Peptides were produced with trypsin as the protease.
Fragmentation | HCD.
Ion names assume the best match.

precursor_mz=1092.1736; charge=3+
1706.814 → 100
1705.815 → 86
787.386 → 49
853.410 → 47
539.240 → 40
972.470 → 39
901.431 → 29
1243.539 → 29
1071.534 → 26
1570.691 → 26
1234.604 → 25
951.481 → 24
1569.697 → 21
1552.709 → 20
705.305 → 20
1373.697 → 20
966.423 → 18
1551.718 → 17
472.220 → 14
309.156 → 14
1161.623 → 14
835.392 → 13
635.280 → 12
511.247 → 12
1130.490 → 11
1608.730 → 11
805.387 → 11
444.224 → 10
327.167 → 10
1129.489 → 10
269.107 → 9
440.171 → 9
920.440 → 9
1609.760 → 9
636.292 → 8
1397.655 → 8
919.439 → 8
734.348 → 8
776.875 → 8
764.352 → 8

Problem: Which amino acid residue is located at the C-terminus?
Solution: R, arginine.

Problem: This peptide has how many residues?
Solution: 30 amino acid residues.

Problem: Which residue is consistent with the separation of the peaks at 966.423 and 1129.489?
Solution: Subtraction gives 163.066, which matches the residue mass of tyrosine (Y) (163.063).

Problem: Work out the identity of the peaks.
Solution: y6+ (787.386); y7+ +N (901.431); y8+ +A (972.470); y9+ +V (1071.534); y10+ +Y (1234.604); y11+ +Y (1397.655); y13+ +PG (1551.718); y15+ +PG (1705.815); y15++ (853.410); b2+ +MH (269.107); b4+ +GN (440.171); b5+ +V (539.240); b6+ +P (636.292); b8+ +GA (764.352); b9+ +A (835.392); b10+ +M (966.423); b11+ +Y (1129.489); b12+ +N (1243.539); b15+ +PTQ (1569.697); a5+ (511.247); int(PGPG) (309.156); int(PTQ) (327.167); int(PGPGY) (472.220); int(PGPGYY) (635.280); b11+ isotope (1130.490); y13+ isotope (1552.709); b15+ isotope (1570.691); y15+ isotope (1706.814)

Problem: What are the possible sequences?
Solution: MHGNVPGAAMYNPTQPGPGYYVANPMQQQR
Confidence in the match: firm, 99%